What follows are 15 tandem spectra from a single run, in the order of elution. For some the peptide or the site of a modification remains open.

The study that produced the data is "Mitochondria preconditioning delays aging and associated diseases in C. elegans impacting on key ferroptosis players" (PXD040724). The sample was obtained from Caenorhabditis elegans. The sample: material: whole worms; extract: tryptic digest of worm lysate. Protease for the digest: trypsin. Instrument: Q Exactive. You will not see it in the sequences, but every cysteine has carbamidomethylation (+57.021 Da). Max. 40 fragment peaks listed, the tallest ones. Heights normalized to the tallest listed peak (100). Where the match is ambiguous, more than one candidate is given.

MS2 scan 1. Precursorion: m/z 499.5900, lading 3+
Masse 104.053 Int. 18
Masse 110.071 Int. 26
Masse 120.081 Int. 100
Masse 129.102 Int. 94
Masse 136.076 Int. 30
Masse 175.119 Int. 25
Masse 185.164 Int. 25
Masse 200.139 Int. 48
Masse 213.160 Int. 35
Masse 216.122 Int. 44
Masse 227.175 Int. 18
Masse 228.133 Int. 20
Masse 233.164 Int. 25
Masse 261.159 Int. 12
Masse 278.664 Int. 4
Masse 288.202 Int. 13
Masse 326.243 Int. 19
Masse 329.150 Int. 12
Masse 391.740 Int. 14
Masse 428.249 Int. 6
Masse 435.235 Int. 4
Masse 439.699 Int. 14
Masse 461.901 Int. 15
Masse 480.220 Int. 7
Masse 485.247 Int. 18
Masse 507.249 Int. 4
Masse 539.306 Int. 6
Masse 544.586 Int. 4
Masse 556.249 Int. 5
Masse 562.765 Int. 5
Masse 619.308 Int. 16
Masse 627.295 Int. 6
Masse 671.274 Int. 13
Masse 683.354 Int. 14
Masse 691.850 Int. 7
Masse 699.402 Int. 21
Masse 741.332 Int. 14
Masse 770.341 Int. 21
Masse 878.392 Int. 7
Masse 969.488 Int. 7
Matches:
* MKLFVHNFMSSR (confident)
Theoretical neutral mass: 1495.7428 Da
Bond coverage: 8 of 11
Species: Caenorhabditis elegans
Neutral mass: 1495.748 Da
Fragment assignments:
* 175.119 = y_1+
* 480.220 = y_4+
* 627.295 = y_5+
* 741.332 = y_6+
* 878.392 = y_7+
* 439.699 = y_7++
* 562.765 = y_9++
* 619.308 = y_10++
* 683.354 = y_11++
* 104.053 = imm(M)
* 110.071 = imm(H)
* 120.081 = imm(F)

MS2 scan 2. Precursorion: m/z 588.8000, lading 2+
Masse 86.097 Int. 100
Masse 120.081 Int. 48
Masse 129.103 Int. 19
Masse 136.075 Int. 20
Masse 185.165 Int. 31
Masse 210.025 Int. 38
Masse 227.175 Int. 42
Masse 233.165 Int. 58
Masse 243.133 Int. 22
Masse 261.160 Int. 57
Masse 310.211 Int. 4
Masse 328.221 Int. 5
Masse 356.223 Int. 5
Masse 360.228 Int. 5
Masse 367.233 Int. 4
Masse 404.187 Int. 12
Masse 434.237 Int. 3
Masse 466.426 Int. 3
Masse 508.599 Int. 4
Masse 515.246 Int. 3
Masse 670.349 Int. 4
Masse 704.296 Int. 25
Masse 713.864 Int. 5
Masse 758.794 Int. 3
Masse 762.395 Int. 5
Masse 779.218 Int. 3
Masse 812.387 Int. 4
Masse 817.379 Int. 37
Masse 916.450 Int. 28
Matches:
* FLVLNADNDR (probable)
Theoretical neutral mass: 1175.5935 Da
Bond coverage: 4 of 9
Species: Caenorhabditis elegans
Neutral mass: 1175.585 Da
Fragment assignments:
* 404.187 = y_3+
* 704.296 = y_6+
* 817.379 = y_7+
* 916.450 = y_8+
* 261.160 = b_2+
* 360.228 = b_3+
* 233.165 = a_2+
* 86.097 = imm(L/I)
* 120.081 = imm(F)

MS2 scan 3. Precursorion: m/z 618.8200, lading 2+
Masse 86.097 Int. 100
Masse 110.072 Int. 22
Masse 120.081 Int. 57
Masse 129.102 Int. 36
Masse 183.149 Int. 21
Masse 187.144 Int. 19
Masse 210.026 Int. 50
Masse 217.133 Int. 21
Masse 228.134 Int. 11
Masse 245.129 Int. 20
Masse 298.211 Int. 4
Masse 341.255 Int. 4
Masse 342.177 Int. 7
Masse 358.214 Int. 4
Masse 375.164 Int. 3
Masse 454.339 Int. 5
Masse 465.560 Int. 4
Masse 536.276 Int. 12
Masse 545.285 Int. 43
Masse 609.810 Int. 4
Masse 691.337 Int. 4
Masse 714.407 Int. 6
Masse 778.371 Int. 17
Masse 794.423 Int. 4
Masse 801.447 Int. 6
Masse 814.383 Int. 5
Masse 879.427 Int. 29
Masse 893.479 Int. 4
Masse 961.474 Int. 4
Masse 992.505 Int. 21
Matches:
* FPLTCEQLTK (probable)
Theoretical neutral mass: 1235.6220 Da
Bond coverage: 4 of 9
Species: Caenorhabditis elegans
Neutral mass: 1235.625 Da
Fragment assignments:
* 778.371 = y_6+
* 879.427 = y_7+
* 992.505 = y_8+
* 545.285 = y_9++
* 245.129 = b_2+
* 358.214 = b_3+
* 129.102 = y_1-H2O+
* 536.276 = y_9-H2O++
* 217.133 = a_2+
* 609.810 = precursor-H2O++
* 86.097 = imm(L/I)
* 120.081 = imm(F)

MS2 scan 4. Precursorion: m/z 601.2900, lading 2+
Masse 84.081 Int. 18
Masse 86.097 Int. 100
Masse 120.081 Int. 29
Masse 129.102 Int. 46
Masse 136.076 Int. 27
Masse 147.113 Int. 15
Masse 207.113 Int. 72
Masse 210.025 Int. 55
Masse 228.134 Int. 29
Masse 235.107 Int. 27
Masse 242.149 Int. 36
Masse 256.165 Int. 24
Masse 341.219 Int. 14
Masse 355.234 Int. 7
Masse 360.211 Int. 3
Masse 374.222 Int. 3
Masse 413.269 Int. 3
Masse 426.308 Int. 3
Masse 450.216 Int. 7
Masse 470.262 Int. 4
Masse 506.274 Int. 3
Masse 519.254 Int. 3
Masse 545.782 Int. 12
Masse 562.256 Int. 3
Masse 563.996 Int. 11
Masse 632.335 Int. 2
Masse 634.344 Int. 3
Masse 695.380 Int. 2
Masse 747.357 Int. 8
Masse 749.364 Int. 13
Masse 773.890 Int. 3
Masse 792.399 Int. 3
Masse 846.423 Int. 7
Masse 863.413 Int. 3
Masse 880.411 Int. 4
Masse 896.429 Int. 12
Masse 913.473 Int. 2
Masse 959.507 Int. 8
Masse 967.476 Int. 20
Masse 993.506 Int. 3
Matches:
* SFAFDALSSEK (confident)
Theoretical neutral mass: 1200.5663 Da
Bond coverage: 6 of 10
Species: Caenorhabditis elegans
Neutral mass: 1200.565 Da
Fragment assignments:
* 147.113 = y_1+
* 450.216 = y_4+
* 634.344 = y_6+
* 749.364 = y_7+
* 896.429 = y_8+
* 967.476 = y_9+
* 235.107 = b_2+
* 129.102 = y_1-H2O+
* 207.113 = a_2+
* 84.081 = imm(K-NH3)
* 86.097 = imm(L/I)
* 120.081 = imm(F)

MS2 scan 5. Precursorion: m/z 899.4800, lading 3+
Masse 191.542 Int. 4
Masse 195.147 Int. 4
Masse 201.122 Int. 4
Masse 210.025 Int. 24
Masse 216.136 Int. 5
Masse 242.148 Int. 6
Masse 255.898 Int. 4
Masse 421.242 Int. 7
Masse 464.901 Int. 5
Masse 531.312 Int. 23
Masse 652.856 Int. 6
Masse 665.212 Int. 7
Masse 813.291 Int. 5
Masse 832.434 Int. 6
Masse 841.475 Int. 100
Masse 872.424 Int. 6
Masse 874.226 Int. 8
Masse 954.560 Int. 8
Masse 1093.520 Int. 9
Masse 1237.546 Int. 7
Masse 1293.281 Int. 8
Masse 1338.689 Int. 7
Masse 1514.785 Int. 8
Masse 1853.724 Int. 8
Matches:
* IEKAWDEEIASIQTQLPAAAPTVSK (possible)
Neutral mass: 2695.418 Da
Fragment assignments:
* 531.312 = y_5+
* 841.475 = y_9+
* 421.242 = y_9++
* 954.560 = y_10+
* 216.136 = y_2-H2O+
* 201.122 = int SI
* 242.148 = int IQ

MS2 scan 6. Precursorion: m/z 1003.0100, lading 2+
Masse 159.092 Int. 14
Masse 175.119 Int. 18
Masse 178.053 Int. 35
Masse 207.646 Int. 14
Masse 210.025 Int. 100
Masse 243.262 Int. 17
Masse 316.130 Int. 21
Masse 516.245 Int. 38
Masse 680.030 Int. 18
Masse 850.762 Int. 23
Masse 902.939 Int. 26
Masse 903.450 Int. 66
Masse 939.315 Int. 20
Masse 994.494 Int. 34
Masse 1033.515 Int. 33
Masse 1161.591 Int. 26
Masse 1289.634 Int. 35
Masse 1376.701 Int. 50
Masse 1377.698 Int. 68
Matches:
* TVWEISQKDIIEMAADR (probable)
Theoretical neutral mass: 2003.9986 Da
Bond coverage: 7 of 16
Species: Caenorhabditis elegans
Neutral mass: 2004.005 Da
Fragment assignments:
* 175.119 = y_1+
* 1033.515 = y_9+
* 1161.591 = y_10+
* 1289.634 = y_11+
* 1376.701 = y_12+
* 902.939 = y_15++
* 516.245 = b_4+
* 994.494 = precursor-NH3++
* 316.130 = int WE
* 159.092 = imm(W)
* 1377.698 = y_12+ 13C

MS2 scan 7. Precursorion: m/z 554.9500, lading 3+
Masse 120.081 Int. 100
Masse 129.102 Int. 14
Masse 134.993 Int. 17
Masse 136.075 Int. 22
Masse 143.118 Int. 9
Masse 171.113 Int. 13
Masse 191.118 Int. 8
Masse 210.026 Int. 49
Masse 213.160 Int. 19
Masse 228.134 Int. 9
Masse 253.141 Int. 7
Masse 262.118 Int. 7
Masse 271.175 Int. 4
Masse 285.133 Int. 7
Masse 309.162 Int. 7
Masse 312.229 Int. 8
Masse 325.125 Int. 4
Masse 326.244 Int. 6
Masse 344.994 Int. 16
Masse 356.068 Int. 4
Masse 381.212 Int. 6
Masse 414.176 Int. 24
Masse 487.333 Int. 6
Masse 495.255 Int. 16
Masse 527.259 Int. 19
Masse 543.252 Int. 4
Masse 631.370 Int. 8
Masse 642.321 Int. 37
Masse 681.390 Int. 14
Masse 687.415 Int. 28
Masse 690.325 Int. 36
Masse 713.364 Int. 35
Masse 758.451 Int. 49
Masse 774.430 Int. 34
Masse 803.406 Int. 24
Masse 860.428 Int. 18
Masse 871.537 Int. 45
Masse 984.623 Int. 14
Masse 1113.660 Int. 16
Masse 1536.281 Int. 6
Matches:
* FHELYLFAFNYAK (confident)
Theoretical neutral mass: 1661.8242 Da
Bond coverage: 9 of 12
Species: Caenorhabditis elegans
Neutral mass: 1661.828 Da
Fragment assignments:
* 381.212 = y_3+
* 495.255 = y_4+
* 642.321 = y_5+
* 713.364 = y_6+
* 860.428 = y_7+
* 285.133 = b_2+
* 414.176 = b_3+
* 527.259 = b_4+
* 690.325 = b_5+
* 803.406 = b_6+
* 129.102 = y_1-H2O+
* 262.118 = int FN
* 543.252 = int HELY
* 120.081 = imm(F)
* 136.075 = imm(Y)

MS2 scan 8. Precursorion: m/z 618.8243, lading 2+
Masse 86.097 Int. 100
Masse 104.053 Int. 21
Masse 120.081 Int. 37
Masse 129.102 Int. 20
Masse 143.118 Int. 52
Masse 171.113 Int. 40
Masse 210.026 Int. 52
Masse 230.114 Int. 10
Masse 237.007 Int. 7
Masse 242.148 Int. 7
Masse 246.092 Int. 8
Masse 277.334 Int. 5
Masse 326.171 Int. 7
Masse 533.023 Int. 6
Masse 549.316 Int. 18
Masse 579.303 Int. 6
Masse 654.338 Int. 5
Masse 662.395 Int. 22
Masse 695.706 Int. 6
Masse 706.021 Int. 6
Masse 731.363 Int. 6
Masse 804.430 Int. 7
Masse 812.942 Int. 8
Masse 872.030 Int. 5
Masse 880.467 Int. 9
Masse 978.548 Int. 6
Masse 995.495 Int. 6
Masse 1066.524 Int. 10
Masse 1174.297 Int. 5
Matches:
* GLADSMINFLR (confident)
Theoretical neutral mass: 1235.6332 Da
Bond coverage: 5 of 10
Species: Caenorhabditis elegans
Neutral mass: 1235.634 Da
Fragment assignments:
* 549.316 = y_4+
* 662.395 = y_5+
* 880.467 = y_7+
* 995.495 = y_8+
* 1066.524 = y_9+
* 171.113 = b_2+
* 242.148 = b_3+
* 143.118 = a_2+
* 86.097 = imm(L/I)
* 104.053 = imm(M)
* 120.081 = imm(F)

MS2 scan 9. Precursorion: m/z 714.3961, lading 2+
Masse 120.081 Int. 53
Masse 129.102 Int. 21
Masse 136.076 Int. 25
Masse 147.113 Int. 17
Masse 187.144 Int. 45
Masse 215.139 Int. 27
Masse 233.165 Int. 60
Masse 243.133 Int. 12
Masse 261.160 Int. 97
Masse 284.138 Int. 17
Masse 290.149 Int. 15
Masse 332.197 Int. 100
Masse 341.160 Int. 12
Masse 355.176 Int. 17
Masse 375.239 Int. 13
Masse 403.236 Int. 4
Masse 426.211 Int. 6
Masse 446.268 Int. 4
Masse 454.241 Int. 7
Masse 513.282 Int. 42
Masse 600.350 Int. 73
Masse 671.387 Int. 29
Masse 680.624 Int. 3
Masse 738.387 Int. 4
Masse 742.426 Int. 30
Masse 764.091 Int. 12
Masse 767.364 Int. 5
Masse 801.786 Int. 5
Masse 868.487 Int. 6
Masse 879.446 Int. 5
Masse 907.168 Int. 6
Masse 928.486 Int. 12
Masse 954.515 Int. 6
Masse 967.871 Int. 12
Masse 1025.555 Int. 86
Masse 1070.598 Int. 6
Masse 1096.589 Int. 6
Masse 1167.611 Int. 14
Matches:
* LFAAPWAAPGWLK (confident)
Theoretical neutral mass: 1426.7761 Da
Bond coverage: 7 of 12
Species: Caenorhabditis elegans
Neutral mass: 1426.778 Da
Fragment assignments:
* 147.113 = y_1+
* 600.350 = y_5+
* 671.387 = y_6+
* 742.426 = y_7+
* 1025.555 = y_9+
* 513.282 = y_9++
* 1096.589 = y_10+
* 261.160 = b_2+
* 332.197 = b_3+
* 403.236 = b_4+
* 129.102 = y_1-H2O+
* 233.165 = a_2+
* 375.239 = a_4+
* 284.138 = int PW
* 290.149 = int FAA
* 341.160 = int PGW
* 355.176 = int APW
* 426.211 = int AAPW
* 454.241 = int PGWL
* 120.081 = imm(F)

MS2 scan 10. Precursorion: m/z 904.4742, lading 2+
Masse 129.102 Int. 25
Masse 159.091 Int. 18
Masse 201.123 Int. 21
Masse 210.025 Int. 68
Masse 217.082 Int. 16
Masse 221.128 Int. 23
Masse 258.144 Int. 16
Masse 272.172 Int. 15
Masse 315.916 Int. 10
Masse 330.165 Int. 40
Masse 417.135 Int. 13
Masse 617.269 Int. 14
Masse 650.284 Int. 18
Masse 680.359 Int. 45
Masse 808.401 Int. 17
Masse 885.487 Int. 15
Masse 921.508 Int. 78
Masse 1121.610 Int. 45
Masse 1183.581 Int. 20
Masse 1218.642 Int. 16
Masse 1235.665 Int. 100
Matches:
* LSTDGVNTVLQYLEQK (probable)
Theoretical neutral mass: 1806.9363 Da
Bond coverage: 5 of 15
Species: Caenorhabditis elegans
Neutral mass: 1806.934 Da
Fragment assignments:
* 680.359 = y_5+
* 921.508 = y_7+
* 1121.610 = y_9+
* 1235.665 = y_10+
* 201.123 = b_2+
* 129.102 = y_1-H2O+
* 258.144 = y_2-NH3+
* 1218.642 = y_10-NH3+
* 217.082 = int TD

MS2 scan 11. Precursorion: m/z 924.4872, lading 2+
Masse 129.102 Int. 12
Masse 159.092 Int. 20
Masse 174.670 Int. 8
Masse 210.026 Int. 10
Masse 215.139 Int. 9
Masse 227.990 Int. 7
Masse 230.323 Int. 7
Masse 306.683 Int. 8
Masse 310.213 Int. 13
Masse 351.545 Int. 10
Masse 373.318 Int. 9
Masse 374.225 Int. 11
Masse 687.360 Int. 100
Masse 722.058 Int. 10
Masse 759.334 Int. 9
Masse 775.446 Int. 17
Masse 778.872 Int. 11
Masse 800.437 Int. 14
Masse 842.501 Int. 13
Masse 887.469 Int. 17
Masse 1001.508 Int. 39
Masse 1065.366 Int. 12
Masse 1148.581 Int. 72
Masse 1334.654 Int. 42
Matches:
* LTLWWFNSIPWTGAR (confident)
Theoretical neutral mass: 1846.9519 Da
Bond coverage: 7 of 14
Species: Caenorhabditis elegans
Neutral mass: 1846.960 Da
Fragment assignments:
* 687.360 = y_6+
* 800.437 = y_7+
* 887.469 = y_8+
* 1001.508 = y_9+
* 1148.581 = y_10+
* 1334.654 = y_11+
* 215.139 = b_2+
* 310.213 = b_3-H2O+
* 159.092 = imm(W)

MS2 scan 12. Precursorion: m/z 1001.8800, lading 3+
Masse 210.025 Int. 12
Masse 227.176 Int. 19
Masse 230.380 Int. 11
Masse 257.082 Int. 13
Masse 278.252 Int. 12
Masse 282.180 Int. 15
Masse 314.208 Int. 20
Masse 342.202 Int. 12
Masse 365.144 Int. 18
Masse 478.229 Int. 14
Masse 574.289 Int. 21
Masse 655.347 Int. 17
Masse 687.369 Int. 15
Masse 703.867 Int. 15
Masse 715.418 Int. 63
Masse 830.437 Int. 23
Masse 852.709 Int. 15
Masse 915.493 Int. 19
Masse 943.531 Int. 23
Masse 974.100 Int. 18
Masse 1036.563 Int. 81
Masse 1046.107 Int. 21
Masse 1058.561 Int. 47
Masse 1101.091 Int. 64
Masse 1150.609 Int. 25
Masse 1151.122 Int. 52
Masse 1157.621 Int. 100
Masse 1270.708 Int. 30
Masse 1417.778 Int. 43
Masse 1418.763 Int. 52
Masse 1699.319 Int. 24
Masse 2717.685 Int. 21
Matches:
* LLSYNLVEPIAMELFIVDIDGQNLRK (probable)
Theoretical neutral mass: 3002.6151 Da
Bond coverage: 12 of 25
Species: Caenorhabditis elegans
Neutral mass: 3002.618 Da
Fragment assignments:
* 715.418 = y_6+
* 830.437 = y_7+
* 943.531 = y_8+
* 1058.561 = y_9+
* 1157.621 = y_10+
* 1270.708 = y_11+
* 1417.778 = y_12+
* 1036.563 = y_18++
* 1101.091 = y_19++
* 1150.609 = y_20++
* 227.176 = b_2+
* 314.208 = b_3+
* 574.289 = b_5-NH3+
* 687.369 = b_6-NH3+
* 915.493 = b_8-NH3+
* 282.180 = int PIA
* 342.202 = int LVE
* 365.144 = int SYN
* 478.229 = int LSYN
* 655.347 = int PIAMEL

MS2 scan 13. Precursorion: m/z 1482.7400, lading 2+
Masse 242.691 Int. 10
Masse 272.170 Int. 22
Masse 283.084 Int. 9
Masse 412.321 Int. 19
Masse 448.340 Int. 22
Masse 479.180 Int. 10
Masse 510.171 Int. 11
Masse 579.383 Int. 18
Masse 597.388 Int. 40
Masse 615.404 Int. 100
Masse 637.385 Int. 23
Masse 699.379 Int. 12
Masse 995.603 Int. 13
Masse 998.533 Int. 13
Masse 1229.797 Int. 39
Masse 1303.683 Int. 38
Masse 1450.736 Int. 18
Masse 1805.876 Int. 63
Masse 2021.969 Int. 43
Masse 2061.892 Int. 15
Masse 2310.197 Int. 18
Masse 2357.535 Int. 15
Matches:
* IAAQWFGGITNPEEFGTFWLNEALPR (possible)
Neutral mass: 2963.465 Da
Fragment assignments:
* 272.170 = y_2+
* 699.379 = y_6+
* 998.533 = y_8+
* 1303.683 = y_11+
* 1450.736 = y_12+
* 1805.876 = y_15+

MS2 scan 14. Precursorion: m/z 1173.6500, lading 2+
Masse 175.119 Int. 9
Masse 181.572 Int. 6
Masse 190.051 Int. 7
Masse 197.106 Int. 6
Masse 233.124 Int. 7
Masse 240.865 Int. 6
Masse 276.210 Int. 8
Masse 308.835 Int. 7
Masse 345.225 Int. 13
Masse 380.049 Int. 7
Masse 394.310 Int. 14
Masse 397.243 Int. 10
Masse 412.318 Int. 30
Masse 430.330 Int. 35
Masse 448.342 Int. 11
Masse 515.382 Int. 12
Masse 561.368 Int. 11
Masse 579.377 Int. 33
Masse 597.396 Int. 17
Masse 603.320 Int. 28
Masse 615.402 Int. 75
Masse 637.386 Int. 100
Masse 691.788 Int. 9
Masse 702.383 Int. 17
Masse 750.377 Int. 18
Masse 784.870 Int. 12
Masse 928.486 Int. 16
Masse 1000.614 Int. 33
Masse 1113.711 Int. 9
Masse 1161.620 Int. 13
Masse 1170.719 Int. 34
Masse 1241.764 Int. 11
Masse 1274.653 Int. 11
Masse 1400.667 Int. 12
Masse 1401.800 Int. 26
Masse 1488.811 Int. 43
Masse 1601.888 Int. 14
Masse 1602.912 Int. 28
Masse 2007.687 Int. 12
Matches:
* NFSPSVILSCAGLSGITALLGIR (probable)
Theoretical neutral mass: 2345.2777 Da
Bond coverage: 9 of 22
Species: Caenorhabditis elegans
Neutral mass: 2345.285 Da
Fragment assignments:
* 175.119 = y_1+
* 345.225 = y_3+
* 1000.614 = y_10+
* 1113.711 = y_11+
* 1170.719 = y_12+
* 1241.764 = y_13+
* 1401.800 = y_14+
* 1488.811 = y_15+
* 1601.888 = y_16+
* 928.486 = b_9-NH3+
* 397.243 = int PSVI

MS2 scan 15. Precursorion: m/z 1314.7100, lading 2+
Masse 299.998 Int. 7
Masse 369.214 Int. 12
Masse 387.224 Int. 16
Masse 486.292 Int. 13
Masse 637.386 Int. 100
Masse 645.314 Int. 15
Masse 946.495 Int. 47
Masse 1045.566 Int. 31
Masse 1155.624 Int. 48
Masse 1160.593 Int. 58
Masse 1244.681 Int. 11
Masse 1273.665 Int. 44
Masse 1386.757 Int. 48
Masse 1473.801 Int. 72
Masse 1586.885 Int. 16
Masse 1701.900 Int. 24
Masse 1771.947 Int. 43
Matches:
* VSSLVEEIANLSLLDVSDLNWALK (probable)
Theoretical neutral mass: 2627.4058 Da
Bond coverage: 10 of 23
Species: Caenorhabditis elegans
Neutral mass: 2627.405 Da
Fragment assignments:
* 946.495 = y_8+
* 1045.566 = y_9+
* 1160.593 = y_10+
* 1273.665 = y_11+
* 1386.757 = y_12+
* 1473.801 = y_13+
* 1586.885 = y_14+
* 1771.947 = y_16+
* 387.224 = b_4+
* 486.292 = b_5+
* 1155.624 = b_11+
* 369.214 = b_4-H2O+